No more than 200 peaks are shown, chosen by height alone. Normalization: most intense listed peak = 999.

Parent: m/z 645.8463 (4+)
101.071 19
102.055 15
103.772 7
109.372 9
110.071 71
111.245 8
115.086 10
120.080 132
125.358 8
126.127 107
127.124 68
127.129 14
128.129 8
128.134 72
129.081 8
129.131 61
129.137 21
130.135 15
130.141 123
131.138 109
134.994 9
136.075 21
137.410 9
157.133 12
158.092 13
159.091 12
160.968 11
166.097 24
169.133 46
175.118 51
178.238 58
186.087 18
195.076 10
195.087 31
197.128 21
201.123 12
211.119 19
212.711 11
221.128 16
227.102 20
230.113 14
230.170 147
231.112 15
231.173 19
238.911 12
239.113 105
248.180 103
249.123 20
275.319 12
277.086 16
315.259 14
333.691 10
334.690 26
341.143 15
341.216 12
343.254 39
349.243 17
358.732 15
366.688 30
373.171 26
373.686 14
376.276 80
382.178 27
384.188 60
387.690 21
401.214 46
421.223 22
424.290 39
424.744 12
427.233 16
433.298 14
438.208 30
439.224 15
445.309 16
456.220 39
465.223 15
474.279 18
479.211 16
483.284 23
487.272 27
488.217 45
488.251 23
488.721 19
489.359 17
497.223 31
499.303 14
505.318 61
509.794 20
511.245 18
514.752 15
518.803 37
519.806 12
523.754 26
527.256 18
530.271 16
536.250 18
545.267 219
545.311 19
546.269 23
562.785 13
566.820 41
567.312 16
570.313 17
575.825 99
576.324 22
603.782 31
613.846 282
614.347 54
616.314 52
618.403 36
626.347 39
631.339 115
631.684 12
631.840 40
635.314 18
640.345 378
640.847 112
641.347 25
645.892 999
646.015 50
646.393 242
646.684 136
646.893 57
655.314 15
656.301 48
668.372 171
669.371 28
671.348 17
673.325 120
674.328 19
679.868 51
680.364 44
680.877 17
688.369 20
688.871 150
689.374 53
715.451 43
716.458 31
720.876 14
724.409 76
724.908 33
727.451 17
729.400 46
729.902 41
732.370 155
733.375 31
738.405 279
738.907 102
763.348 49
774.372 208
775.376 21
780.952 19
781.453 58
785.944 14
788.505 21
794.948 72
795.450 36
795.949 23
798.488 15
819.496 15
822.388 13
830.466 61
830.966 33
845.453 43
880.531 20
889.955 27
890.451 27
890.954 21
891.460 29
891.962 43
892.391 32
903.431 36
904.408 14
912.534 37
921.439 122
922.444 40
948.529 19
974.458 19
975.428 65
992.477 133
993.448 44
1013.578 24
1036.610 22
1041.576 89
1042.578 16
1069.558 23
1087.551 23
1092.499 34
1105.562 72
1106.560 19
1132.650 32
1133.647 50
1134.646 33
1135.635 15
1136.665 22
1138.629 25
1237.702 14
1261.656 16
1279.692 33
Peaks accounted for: 101.071 = immonium Q, 102.055 = immonium E, 110.071 = immonium H, 120.080 = immonium F, 126.127 = tag reporter, 127.124 = tag reporter, 127.129 = tag reporter, 128.129 = tag reporter, 128.134 = tag reporter, 129.131 = tag reporter, 129.137 = tag reporter, 130.135 = tag reporter, 130.141 = tag reporter, 131.138 = tag reporter, 158.092 = y1-NH3, 169.133 = int(PV-CO), 175.118 = y1, 186.087 = int(AN), 197.128 = int(PV), 201.123 = int(SL), 221.128 = int(FT-CO), 227.102 = int(EP), 230.113 = int(TQ), 230.170 = intact tag, 231.112 = int(FT-H2O), 231.173 = intact tag+i, 249.123 = int(FT), 341.143 = int(NEP), 384.188 = y3-NH3, 387.690 = y7²⁺, 401.214 = y3, 424.744 = b6-H2O²⁺, 474.279 = b7-H2O²⁺, 483.284 = b7²⁺, 488.251 = y4, 509.794 = b8-H2O²⁺, 518.803 = b8²⁺, 527.256 = y5-H2O, 545.267 = y5, 546.269 = y5+i, 566.820 = b9-H2O²⁺, 567.312 = b9-NH3²⁺, 575.825 = b9²⁺, 576.324 = b9²⁺+i, 631.339 = b10-H2O²⁺, 631.840 = b10-H2O²⁺+i, 640.345 = b10²⁺, 640.847 = b10²⁺+i, 641.347 = b10²⁺+2i, 655.314 = y6-H2O, 656.301 = y6-NH3, 673.325 = y6, 674.328 = y6+i, 679.868 = b11-H2O²⁺, 680.364 = b11-H2O²⁺+i, 688.871 = b11²⁺, 689.374 = b11²⁺+i, 729.400 = b12-H2O²⁺, 729.902 = b12-H2O²⁺+i, 738.405 = b12²⁺, 738.907 = b12²⁺+i, 774.372 = y7, 775.376 = y7+i, 785.944 = b13-H2O²⁺, 794.948 = b13²⁺, 795.450 = b13²⁺+i, 795.949 = b13²⁺+2i, 830.466 = b14²⁺, 830.966 = b14²⁺+i, 903.431 = y8-H2O, 904.408 = y8-NH3, 921.439 = y8, 922.444 = y8+i, 992.477 = y9, 1087.551 = y10-H2O, 1105.562 = y10, 1106.560 = y10+i, 1279.692 = b10
Best match: [+229.1629]-HTPSLTVANEPVLAFTQGSPER
How sure: almost certain
Modifications: a TMT 6/10/11-plex tag on the N-terminus | Molecular formula: C111[13C]4H183N30[15N]O36 | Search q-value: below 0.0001 | Protein match: Multifunctional fusion protein (ALDH4A1, A0ABI7YPM2) | Location: 26-47 | Species: Felis catus | Observed mass: 2579.356 Da | Residues whose order the peaks leave open: H1-V7, P20-E21

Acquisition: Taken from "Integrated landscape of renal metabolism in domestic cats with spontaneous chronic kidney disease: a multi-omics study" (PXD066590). Sample source (organism): Felis catus. Experimental condition: material: kidney cortex. The protease here was trypsin. The mass spectrometer was Orbitrap Fusion Lumos.